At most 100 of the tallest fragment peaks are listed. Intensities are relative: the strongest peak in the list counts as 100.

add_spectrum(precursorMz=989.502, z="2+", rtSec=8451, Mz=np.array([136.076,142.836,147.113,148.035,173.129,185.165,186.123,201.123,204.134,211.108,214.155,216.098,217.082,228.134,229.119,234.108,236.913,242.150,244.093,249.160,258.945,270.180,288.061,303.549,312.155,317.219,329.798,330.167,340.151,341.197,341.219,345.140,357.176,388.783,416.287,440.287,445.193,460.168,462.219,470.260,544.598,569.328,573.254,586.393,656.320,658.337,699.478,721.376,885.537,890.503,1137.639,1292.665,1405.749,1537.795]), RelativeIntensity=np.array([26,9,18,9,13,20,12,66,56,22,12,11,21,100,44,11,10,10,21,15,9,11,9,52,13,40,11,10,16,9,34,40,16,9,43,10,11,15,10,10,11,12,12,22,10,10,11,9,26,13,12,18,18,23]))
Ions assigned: 136.08 is immonium Y, 147.11 is y1, 186.12 is y2-H2O, 201.12 is a2, 204.13 is y2, 211.11 is b2-H2O, 214.16 is internal QL-CO, 216.10 is internal DQ-CO, 217.08 is internal TD, 229.12 is b2, 242.15 is internal QL, 244.09 is internal DQ, 270.18 is internal GIV, 312.16 is b3-H2O, 317.22 is y3, 330.17 is b3, 345.14 is internal TDQ, 357.18 is internal DQL, 416.29 is y4, 445.19 is b4, 573.25 is b5, 586.39 is y6, 699.48 is y7, 885.54 is y9, 1292.67 is y12, 1405.75 is y13
Rank 1: DITDQLDYEGELGIVIGK
Posterior probability: 99%
Formula: C87H140N20O32; Monoisotopic mass: 1976.9943 Da; Bonds covered: 12 of 17; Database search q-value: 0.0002; Source protein: Uncharacterized protein SAV0968 (SAV0968, Q99VC2); Position in protein: 138-155; Species: Staphylococcus aureus; Observed mass: 1976.989 Da; Residues the ladder does not order: D1-I2, D7-E9, G10-E11, G13-I14

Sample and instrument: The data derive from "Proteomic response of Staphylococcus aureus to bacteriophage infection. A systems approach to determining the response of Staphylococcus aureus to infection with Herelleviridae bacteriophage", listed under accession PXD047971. Organism of origin: Staphylococcus aureus. Sample conditions: strain: SA191REV (sequence type 239); material: cells; medium: LB. Digested with trypsin. Instrument: Q Exactive HF.